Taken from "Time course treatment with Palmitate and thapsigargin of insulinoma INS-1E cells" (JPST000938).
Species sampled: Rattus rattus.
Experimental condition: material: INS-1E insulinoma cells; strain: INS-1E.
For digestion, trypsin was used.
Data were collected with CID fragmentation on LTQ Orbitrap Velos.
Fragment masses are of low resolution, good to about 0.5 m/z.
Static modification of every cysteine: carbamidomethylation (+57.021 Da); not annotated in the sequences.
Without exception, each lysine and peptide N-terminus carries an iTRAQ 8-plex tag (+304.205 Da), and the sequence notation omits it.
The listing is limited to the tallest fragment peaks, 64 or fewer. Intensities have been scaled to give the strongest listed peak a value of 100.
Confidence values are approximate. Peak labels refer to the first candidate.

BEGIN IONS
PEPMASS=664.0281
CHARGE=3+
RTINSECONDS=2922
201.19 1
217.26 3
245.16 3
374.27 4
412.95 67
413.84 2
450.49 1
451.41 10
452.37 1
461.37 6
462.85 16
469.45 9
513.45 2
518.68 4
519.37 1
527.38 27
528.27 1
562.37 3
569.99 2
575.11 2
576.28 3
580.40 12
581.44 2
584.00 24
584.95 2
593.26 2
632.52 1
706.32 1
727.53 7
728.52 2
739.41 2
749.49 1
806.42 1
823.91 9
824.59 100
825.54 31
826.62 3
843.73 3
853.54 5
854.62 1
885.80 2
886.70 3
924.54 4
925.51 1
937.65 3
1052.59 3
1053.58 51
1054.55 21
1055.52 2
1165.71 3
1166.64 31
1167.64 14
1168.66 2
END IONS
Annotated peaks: y1+ (451.41), y2+ (580.40), y3+ (727.53), y4+ (824.59), y4++ (412.95), y5+ (937.65), y5++ (469.45), b2+ (461.37), b3+ (576.28), b4+ (739.41), b5+ (853.54), b6+ (924.54), b6++ (462.85), b7+ (1053.58), b7++ (527.38), b8+ (1166.64), b8++ (584.00), y2-H2O+ (562.37), y1+ M+1 (452.37), y2+ M+1 (581.44), y3+ M+1 (728.52), y4+ M+1 (825.54), b5+ M+1 (854.62), b6+ M+1 (925.51), b7+ M+1 (1054.55), b8+ M+1 (1167.64)
Ranked matches:
1) GVDYNAEIPFEK: 99%
Formula: C77[13C]14H140N20[15N]2O27; Precursor mass error: -2.2 ppm; Bond coverage: 10 of 11; Protein: Cell division cycle 5-like protein (Cdc5l, O08837); Residues: 207-218; Precursor neutral mass: 1989.062 Da; Order taken from the database: G1-V2